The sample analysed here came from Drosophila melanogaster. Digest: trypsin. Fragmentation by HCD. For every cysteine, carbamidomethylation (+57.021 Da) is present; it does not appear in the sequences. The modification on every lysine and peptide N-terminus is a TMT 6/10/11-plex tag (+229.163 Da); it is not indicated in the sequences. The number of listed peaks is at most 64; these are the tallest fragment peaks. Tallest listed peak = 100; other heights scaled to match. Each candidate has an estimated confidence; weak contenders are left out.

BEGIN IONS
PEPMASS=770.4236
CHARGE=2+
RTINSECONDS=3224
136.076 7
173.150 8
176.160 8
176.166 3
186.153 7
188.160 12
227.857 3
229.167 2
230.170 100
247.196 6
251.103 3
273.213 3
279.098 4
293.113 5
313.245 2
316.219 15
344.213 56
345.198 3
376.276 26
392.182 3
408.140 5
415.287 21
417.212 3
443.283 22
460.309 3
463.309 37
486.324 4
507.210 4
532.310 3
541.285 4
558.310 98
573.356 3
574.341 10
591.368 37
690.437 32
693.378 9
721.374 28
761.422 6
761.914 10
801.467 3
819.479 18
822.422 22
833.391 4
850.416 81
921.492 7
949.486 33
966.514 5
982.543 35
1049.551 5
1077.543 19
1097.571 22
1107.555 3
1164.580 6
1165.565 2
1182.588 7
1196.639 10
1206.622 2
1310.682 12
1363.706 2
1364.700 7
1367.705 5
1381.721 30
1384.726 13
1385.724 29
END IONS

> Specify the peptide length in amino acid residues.
The peptide is 9 residues long.

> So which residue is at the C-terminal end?
Residue: lysine (K).

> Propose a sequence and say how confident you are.
#1 NVDYEVQSK 0.99

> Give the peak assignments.
136.076 Imm-Y; 230.170 tag ion; 251.103 int DY-CO; 279.098 int DY; 293.113 int YE; 316.219 a_1; 344.213 b_1; 376.276 y_1; 392.182 int YEV; 408.140 int DYE; 415.287 a_2; 443.283 b_2; 463.309 y_2; 507.210 int VDYE; 541.285 b_3-NH3; 558.310 b_3; 573.356 y_3-H2O; 574.341 y_3-NH3; 591.368 y_3; 690.437 y_4; 693.378 a_4; 721.374 b_4; 761.422 prec-H2O++; 761.914 prec-NH3++; 801.467 y_5-H2O; 819.479 y_5; 822.422 a_5; 833.391 b_5-NH3; 850.416 b_5; 921.492 a_6; 949.486 b_6; 982.543 y_6; 1049.551 a_7; 1077.543 b_7; 1097.571 y_7; 1164.580 b_8; 1196.639 y_8

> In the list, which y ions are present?
y1, y2, y3, y4, y5, y6, y7 and y8.